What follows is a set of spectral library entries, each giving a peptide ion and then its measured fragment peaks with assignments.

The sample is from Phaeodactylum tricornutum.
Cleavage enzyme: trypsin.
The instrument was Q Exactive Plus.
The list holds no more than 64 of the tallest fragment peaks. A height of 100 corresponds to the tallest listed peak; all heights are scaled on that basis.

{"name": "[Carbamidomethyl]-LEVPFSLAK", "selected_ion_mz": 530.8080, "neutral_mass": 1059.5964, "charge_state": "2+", "m_z": [74.06,84.04,84.08,86.10,87.06,88.04,98.10,101.07,102.05,110.07,120.08,129.10,130.09,136.08,141.10,143.12,147.11,155.08,155.12,158.09,159.09,171.11,173.13,175.12,181.10,183.11,183.15,197.13,199.11,200.14,201.12,212.10,215.14,217.13,218.15,219.15,227.14,227.17,228.13,229.15,245.13,255.13,272.16,300.15,314.15,331.23,331.70,332.16,399.23,417.24,418.27,427.23,445.24,488.32,516.28,635.38,662.39,736.43,761.46,762.45,815.48,816.47,833.48,890.49], "intensity": [4,7,12,86,3,3,7,4,8,6,26,19,5,7,7,100,9,4,7,5,4,9,4,16,3,9,2,6,5,43,6,2,5,5,5,4,6,2,6,5,8,8,27,26,5,4,4,9,4,10,6,4,5,3,4,11,28,11,10,2,3,3,33,3], "assignment": ["","Imm-E-H2O","Imm-K-NH3","Imm-L/I","","","","","Imm-E","","Imm-F","y1-H2O","y1-NH3","","","a1","y1","","","","","b1","","","","","","int(VP)","","y2-H2O","y2-NH3","","","int(PF-CO)","y2","","","","","","int(PF)","","a2","b2","int(PFS-H2O)","y3","y6(2+)","int(PFS)","b3","","y4","","int(PFSL)","","int(PFSLA)","","y6","","y7","","","","","y8"]}
Assignment confidence: fairly confident, 85%

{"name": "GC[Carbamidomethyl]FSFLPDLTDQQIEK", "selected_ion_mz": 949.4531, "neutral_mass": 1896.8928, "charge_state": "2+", "m_z": [133.04,136.08,143.12,147.11,159.09,175.12,183.11,200.10,200.14,201.12,212.10,213.09,218.06,228.13,235.11,240.13,244.09,267.14,274.12,285.16,325.19,338.22,339.20,356.23,364.17,365.13,366.21,382.17,384.22,387.20,424.25,433.19,434.15,452.16,456.22,502.21,517.30,523.32,539.33,542.24,586.28,628.33,645.36,670.40,687.33,714.34,760.38,798.36,826.45,827.44,829.44,861.43,911.45,973.52,974.51,1040.50,1089.54,1090.57,1168.59,1186.60,1299.67,1446.73,1496.81,1513.84], "intensity": [6,12,6,7,8,16,13,8,15,6,22,8,24,20,13,7,5,10,14,30,17,11,13,7,11,6,16,6,8,8,13,10,11,6,8,6,5,6,9,9,6,8,14,8,7,6,8,13,6,6,6,9,10,6,20,7,6,5,6,100,19,5,8,9], "assignment": ["Imm-C(cam)","","","y1","","","","","","","","","b2","","","","","","","","","","","","int(FSF-H2O)","b3","","int(FSF)","","","","","b4-H2O","b4","","","y4","","","int(PDLTD)","","y5-NH3","y5","","","","y6","","","","","y7","","","y8","","y9","","","y10","y11","y12","",""]}
Assignment confidence: confident, 99%